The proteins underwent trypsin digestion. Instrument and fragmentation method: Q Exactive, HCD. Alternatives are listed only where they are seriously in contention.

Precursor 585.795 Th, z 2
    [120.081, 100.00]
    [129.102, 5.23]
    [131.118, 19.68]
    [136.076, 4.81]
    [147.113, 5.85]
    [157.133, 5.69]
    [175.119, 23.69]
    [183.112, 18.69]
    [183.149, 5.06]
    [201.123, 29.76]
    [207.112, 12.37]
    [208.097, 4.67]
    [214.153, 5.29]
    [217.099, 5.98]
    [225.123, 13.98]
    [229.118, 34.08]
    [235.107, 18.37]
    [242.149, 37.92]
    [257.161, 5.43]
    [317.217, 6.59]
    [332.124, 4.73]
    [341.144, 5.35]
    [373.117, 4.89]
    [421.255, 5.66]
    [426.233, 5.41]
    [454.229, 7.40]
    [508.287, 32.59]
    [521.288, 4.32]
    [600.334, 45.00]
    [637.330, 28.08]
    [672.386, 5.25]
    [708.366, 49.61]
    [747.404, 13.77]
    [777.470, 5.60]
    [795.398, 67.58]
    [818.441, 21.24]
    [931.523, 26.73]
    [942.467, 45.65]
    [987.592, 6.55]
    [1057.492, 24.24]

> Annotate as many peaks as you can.
immonium F at 120.081, y7 at 795.398, y6 at 708.366, y8 at 942.467, b2 at 229.118, y4 at 508.287, a2 at 201.123, y5 at 637.330, y9 at 1057.492, y1 at 175.119, int FS at 235.107, int FS-28 at 207.112, int FS-18 at 217.099, y3 at 421.255, y2-17 at 257.161

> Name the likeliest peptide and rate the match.
- LDFSAESFVR (confidence 0.99)